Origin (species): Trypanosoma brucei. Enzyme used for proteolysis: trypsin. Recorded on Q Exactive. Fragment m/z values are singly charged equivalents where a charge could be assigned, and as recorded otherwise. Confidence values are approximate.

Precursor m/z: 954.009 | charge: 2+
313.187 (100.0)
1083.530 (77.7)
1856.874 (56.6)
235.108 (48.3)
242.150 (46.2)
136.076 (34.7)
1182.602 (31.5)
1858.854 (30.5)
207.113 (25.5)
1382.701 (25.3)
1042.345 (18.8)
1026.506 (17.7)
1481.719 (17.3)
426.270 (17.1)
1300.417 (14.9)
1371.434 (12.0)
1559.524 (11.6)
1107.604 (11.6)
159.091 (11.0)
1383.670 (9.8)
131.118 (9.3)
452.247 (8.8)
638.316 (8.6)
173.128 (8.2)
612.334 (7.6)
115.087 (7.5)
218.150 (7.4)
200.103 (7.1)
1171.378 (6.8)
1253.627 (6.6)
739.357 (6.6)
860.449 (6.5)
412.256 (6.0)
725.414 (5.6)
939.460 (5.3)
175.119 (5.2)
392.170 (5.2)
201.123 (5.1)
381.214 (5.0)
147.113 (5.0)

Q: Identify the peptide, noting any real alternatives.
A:
  IQAIVEAVGSSLTGEAYAK, 0.99

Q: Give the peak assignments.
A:
136.076: Imm-Y
147.113: y1
200.103: int QA
201.123: y2-NH3
207.113: int AY-CO
218.150: y2
235.108: int AY
242.150: b2
313.187: b3
381.214: y3
412.256: int QAIV
426.270: b4
452.247: y4
638.316: y6
725.414: b7
739.357: y7
939.460: y9
1026.506: y10
1083.530: y11
1182.602: y12
1253.627: y13
1382.701: y14
1481.719: y15

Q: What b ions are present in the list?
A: b2, b3, b4 and b7.

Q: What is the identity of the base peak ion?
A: For m/z 313.187, the assignment is b3: the first 3 residues (IQA), charge 1+.

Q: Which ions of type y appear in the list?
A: y1, y2, y3, y4, y6, y7, y9, y10, y11, y12, y13, y14 and y15.

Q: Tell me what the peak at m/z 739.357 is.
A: Peak m/z 739.357 -> y7: the last 7 residues (TGEAYAK), charge 1+.